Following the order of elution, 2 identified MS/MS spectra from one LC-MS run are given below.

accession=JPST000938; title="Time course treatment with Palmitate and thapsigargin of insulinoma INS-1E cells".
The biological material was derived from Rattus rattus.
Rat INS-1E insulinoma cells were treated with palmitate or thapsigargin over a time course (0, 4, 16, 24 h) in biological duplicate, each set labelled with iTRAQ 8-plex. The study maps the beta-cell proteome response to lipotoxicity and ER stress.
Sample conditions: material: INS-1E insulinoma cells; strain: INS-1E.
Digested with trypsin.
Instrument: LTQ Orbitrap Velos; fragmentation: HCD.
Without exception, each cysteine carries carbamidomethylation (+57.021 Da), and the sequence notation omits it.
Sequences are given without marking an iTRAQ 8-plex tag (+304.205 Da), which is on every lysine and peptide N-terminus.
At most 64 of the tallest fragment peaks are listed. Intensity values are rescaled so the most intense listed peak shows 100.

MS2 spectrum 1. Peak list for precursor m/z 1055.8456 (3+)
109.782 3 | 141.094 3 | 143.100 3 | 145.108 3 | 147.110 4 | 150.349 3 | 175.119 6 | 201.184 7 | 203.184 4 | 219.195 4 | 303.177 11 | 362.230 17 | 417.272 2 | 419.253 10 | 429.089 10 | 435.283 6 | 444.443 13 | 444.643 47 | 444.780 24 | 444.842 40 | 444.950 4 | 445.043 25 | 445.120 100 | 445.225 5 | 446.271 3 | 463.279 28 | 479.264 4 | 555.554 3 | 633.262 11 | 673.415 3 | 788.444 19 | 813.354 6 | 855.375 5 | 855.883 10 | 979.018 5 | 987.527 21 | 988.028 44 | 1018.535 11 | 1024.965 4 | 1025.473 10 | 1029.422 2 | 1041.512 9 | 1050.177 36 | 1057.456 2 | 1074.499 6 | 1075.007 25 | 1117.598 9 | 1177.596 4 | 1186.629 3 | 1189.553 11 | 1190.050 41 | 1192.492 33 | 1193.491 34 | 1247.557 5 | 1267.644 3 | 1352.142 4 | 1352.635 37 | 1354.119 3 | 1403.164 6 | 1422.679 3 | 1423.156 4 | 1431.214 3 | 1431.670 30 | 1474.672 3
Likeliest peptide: GTPLDTEVPLERVFDYSEYW(+31.99)EGAR [0.85]; alternatively other [0.15]
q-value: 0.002
Protein match: Pyruvate carboxylase, mitochondrial (Pc, P52873)
Fragment annotation: 175.119 y(1), 303.177 y(3), 362.230 b(1), 435.283 a(2), 463.279 b(2), 633.262 y(5)-NH3, 673.415 b(4), 788.444 b(5), 813.354 y(6), 855.375 y(13)^2+, 855.883 y(13)^2+ 13C, 979.018 b(15)-NH3^2+, 987.527 b(15)^2+, 988.028 b(15)^2+ 13C, 1018.535 b(7), 1024.965 y(16)^2+, 1029.422 y(8), 1050.177 p-NH3^3+, 1074.499 y(17)^2+, 1117.598 b(8), 1189.553 y(19)^2+, 1192.492 y(9), 1193.491 y(9) 13C, 1352.142 y(22)^2+, 1423.156 b(21)-H2O^2+

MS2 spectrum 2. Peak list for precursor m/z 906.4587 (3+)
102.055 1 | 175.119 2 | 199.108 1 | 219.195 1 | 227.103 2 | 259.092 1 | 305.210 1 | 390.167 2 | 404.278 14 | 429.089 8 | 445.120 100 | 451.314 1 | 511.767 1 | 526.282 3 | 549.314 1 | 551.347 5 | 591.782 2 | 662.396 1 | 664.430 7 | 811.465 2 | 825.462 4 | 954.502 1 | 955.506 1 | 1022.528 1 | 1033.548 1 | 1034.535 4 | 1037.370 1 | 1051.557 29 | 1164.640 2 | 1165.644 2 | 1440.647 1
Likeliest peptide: VFIM(+15.99)D(-18.01)NCEELIPEYLNFIR [0.85]; alternatively other [0.15]
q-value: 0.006
Fragment annotation: 102.055 E immonium, 175.119 y(1), 305.210 cleaved tag, 390.167 internal-PEY, 404.278 b(1), 526.282 y(8)^2+, 549.314 y(4), 551.347 b(2), 662.396 y(5), 664.430 b(3), 811.465 b(4), 825.462 y(6), 954.502 y(7), 955.506 y(7) 13C, 1022.528 b(6), 1033.548 y(8)-H2O, 1034.535 y(8)-NH3, 1051.557 y(8), 1164.640 y(9), 1165.644 y(9) 13C, 1440.647 b(9)